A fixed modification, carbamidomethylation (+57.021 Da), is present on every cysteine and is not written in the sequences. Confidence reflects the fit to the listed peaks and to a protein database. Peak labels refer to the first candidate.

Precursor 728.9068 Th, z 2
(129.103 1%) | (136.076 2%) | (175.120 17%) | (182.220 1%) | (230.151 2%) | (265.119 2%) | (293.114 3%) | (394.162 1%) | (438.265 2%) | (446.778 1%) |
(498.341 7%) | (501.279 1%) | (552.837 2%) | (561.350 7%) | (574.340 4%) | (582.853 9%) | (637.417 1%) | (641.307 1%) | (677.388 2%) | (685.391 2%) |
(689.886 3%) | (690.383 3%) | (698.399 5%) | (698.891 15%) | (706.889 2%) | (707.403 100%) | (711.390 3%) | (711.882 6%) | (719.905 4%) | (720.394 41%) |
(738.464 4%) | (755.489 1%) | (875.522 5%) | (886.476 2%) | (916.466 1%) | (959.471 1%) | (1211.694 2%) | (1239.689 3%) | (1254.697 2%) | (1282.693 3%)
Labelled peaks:
136.076: imm(Y)
175.120: y1
265.119: a2
293.114: b2
394.162: b3
438.265: y7-NH3++
446.778: y7++
498.341: y4
574.340: y9-NH3++
582.853: y9++
637.417: y5-NH3
719.905: parent-H2O++
720.394: parent-NH3++
738.464: y6-NH3
755.489: y6
875.522: y7-NH3
959.471: b7
1254.697: a10
1282.693: b10
Interpretation: YETK(+43.01)HTRPLIR (prob. 90%)
PTMs: carbamylation on K4; Mass error: +3.0 ppm; Matched intensity: 40%; Protein match: Proline--tRNA ligase (proS, Q6LZD3); Position in protein: 133-143; Protein's organism: Methanococcus maripaludis; Order taken from the database: Y1-E2, T6-R7, P8-I10

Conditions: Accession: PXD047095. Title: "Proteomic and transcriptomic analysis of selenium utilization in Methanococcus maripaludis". Species: Methanococcus maripaludis. Recorded for this sample: strain: JJ (DSM 2067); genome: CP026606; material: cells; medium: McSe medium. The protease here was trypsin. Acquisition: HCD on Q Exactive.